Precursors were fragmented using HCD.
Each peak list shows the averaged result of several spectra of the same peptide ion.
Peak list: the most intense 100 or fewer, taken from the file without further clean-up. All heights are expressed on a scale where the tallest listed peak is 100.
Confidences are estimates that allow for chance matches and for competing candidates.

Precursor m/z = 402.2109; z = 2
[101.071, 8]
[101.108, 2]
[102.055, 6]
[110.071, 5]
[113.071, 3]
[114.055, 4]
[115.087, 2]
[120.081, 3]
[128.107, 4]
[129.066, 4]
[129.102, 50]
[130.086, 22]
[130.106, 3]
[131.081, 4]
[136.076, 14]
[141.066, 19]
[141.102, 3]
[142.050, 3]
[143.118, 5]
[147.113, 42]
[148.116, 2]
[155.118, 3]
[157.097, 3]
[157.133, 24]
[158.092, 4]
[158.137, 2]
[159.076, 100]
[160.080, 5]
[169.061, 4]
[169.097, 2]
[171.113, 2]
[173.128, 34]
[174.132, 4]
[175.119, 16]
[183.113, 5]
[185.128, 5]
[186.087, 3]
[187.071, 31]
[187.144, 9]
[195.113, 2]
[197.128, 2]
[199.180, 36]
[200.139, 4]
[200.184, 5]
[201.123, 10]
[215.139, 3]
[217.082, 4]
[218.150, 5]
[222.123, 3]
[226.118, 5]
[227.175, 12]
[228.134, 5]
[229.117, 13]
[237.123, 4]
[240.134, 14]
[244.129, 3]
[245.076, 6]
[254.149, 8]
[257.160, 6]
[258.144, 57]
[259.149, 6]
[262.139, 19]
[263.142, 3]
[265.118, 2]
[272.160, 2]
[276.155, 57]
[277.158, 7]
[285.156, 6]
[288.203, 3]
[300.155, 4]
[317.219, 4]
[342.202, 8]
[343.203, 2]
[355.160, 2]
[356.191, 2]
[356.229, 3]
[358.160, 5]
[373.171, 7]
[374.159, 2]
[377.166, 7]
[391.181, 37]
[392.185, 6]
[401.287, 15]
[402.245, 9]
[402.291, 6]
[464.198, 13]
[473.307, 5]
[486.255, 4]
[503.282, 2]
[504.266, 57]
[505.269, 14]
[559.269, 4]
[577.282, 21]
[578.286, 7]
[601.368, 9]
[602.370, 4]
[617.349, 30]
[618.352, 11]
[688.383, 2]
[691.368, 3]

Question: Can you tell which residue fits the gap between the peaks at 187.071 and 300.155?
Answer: The match is leucine or isoleucine (L/I): gap 113.084, residue mass 113.084.

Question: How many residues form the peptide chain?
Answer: The peptide has 7 residues.

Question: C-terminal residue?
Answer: The residue is lysine (K).

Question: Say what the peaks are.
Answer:
mz,ion
147.113,y1 +K
276.155,y2 +E
391.181,y3 +D
504.266,y4 +L
617.349,y5 +I
688.383,y6 +A
187.071,b2 +DA
300.155,b3 +I
129.102,y1-H2O
130.086,y1-NH3
258.144,y2-H2O
373.171,y3-H2O
374.159,y3-NH3
486.255,y4-H2O
169.061,b2-H2O
159.076,a2
272.160,a3
157.133,AI-CO internal
185.128,AI internal
199.180,IL-CO internal
201.123,LD-CO internal
217.082,DE-CO internal
227.175,IL internal
229.117,LD internal
245.076,DE internal
342.202,ILD internal
358.160,LDE internal
101.108,Imm-K
102.055,Imm-E
130.106,y1-H2O 13C
148.116,y1 13C
158.137,AI-CO internal 13C
160.080,a2 13C
200.184,IL-CO internal 13C
259.149,y2-H2O 13C
277.158,y2 13C
343.203,ILD internal 13C
392.185,y3 13C
505.269,y4 13C
618.352,y5 13C

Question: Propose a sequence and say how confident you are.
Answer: DAILDEK
Assignment confidence: almost certain, 99%

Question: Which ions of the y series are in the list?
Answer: y1, y2, y3, y4, y5 and y6.